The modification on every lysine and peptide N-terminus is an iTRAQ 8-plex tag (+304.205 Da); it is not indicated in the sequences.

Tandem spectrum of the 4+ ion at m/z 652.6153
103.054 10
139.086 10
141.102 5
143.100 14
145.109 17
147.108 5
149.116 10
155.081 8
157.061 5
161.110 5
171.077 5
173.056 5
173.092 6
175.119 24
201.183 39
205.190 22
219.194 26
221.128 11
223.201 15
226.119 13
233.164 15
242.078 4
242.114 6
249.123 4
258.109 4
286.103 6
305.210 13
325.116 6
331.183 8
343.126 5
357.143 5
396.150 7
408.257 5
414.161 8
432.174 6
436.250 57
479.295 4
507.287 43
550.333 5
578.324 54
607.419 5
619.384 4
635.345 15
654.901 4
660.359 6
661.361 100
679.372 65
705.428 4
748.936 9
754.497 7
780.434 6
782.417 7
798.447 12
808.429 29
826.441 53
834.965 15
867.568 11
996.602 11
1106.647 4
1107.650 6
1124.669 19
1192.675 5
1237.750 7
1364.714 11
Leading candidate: MAATFIGN(+0.98)STAIQELFKR
Probability: 95%
PTMs: deamidation on N8
Monoisotopic mass: 2606.4352 Da
Share of listed intensity explained: 65%
Bond coverage: 16 of 17
Order taken from the database: G7-N8
Interpreted peaks:
y1+	175.119
y2+	607.419
y3+	754.497
y4+	867.568
y5+	996.602
y6+	1124.669
y7+	1237.750
y7++	619.384
y8++	654.901
y9++	705.428
y10++	748.936
y12++	834.965
b1+	436.250
b2+	507.287
b3+	578.324
b4+	679.372
b5+	826.441
y6-H2O+	1106.647
y6-NH3+	1107.650
b4-H2O+	661.361
b5-H2O+	808.429
a1+	408.257
a2+	479.295
a3+	550.333
a5+	798.447
int. AT-H2O	155.081
int. GN(+0.98)	173.056
int. AT	173.092
int. TF-CO	221.128
int. TF	249.123
int. QE	258.109
tag ion	305.210

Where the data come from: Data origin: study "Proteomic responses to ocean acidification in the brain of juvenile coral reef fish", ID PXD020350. Organism: Acanthochromis polyacanthus. The sample: material: whole brain; time: juvenile, 5 weeks old; extract: protein, tryptic peptides, SCX fractionated; mixed channels: control and elevated CO2 (short-term, long-term, inter-generational) for sensitive and tolerant parental phenotypes. Digestion protease: trypsin. The mass spectrometer used for acquisition was Q Exactive HF.